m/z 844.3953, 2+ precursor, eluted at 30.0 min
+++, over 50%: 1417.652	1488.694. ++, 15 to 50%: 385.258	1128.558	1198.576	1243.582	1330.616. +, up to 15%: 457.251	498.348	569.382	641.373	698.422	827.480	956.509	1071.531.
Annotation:
| m/z | ion |
|---|---|
| 385.258 | y3+ |
| 498.348 | y4+ |
| 569.382 | y5+ |
| 698.422 | y6+ |
| 956.509 | y8+ |
| 1071.531 | y9+ |
| 1128.558 | y10+ |
| 1243.582 | y11+ |
| 1330.616 | y12+ |
| 1417.652 | y13+ |
| 1488.694 | y14+ |
Proposed sequence: AQASSDGDEEEAIPLR
Estimated confidence: confident
Mods: none; Molecular formula: C68H110N20O30; Monoisotopic mass: 1686.7697 Da; Precursor mass error: +3.8 ppm; Intensity explained: 91%; Cleavages seen: 11 of 15; Precursor neutral mass: 1686.776 Da

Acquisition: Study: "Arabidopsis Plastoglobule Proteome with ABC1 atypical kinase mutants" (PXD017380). Species sampled: Arabidopsis thaliana. Sample details: strain: Col-0; time: 2.5 weeks growth; medium: soil, 16 hour photoperiod. Peptides were generated by digestion with trypsin. The peptides were measured on Q Exactive.